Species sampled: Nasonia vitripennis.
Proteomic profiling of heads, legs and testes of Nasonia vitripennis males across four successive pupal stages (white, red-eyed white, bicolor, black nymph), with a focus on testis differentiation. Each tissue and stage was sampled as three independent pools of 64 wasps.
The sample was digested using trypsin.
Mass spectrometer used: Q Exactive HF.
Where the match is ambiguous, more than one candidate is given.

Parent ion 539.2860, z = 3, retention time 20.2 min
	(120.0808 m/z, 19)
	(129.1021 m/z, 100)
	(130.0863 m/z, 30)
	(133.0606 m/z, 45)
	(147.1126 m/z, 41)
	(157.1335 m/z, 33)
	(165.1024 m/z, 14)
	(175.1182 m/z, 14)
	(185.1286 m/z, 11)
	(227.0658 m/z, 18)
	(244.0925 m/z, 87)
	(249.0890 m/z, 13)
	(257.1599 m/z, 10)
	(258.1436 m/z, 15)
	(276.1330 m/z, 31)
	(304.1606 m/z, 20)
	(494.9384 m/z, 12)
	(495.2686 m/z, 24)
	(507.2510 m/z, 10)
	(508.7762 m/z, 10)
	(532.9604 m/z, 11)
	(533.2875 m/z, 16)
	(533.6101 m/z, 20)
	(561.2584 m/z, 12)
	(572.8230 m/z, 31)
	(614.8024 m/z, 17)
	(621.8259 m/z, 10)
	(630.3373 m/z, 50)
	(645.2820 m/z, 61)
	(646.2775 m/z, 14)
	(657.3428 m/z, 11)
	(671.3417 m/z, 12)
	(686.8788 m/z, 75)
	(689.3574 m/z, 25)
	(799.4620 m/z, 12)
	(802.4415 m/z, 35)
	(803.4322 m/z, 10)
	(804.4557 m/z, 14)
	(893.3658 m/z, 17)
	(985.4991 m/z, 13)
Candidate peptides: {"DQIDKNRAEASLQK": "99%"}
PTMs: none
Precursor mass error: +2.2 ppm
Backbone bonds with an ion: 7 of 13
Protein match: SUMO-activating enzyme subunit 1 (100123459, A0A7M7LJV1)
Organism: Nasonia vitripennis
Observed mass: 1614.836 Da
Order not shown by the fragments: D1-Q2, N6-S11
Annotated peaks:
	(120.0808 m/z, 19) ?
	(129.1021 m/z, 100) y1-H2O+
	(130.0863 m/z, 30) y1-NH3+
	(133.0606 m/z, 45) ?
	(147.1126 m/z, 41) y1+
	(157.1335 m/z, 33) ?
	(165.1024 m/z, 14) ?
	(175.1182 m/z, 14) ?
	(185.1286 m/z, 11) ?
	(227.0658 m/z, 18) b2-NH3+
	(244.0925 m/z, 87) b2+
	(249.0890 m/z, 13) ?
	(257.1599 m/z, 10) y2-H2O+
	(258.1436 m/z, 15) y2-NH3+
	(276.1330 m/z, 31) ?
	(304.1606 m/z, 20) ?
	(494.9384 m/z, 12) ?
	(495.2686 m/z, 24) ?
	(507.2510 m/z, 10) ?
	(508.7762 m/z, 10) y9++
	(532.9604 m/z, 11) ?
	(533.2875 m/z, 16) ?
	(533.6101 m/z, 20) prec-NH3+++
	(561.2584 m/z, 12) ?
	(572.8230 m/z, 31) y10++
	(614.8024 m/z, 17) b11++
	(621.8259 m/z, 10) y11-NH3++
	(630.3373 m/z, 50) y11++
	(645.2820 m/z, 61) ?
	(646.2775 m/z, 14) ?
	(657.3428 m/z, 11) ?
	(671.3417 m/z, 12) b12++
	(686.8788 m/z, 75) y12++
	(689.3574 m/z, 25) ?
	(799.4620 m/z, 12) ?
	(802.4415 m/z, 35) ?
	(803.4322 m/z, 10) ?
	(804.4557 m/z, 14) ?
	(893.3658 m/z, 17) ?
	(985.4991 m/z, 13) ?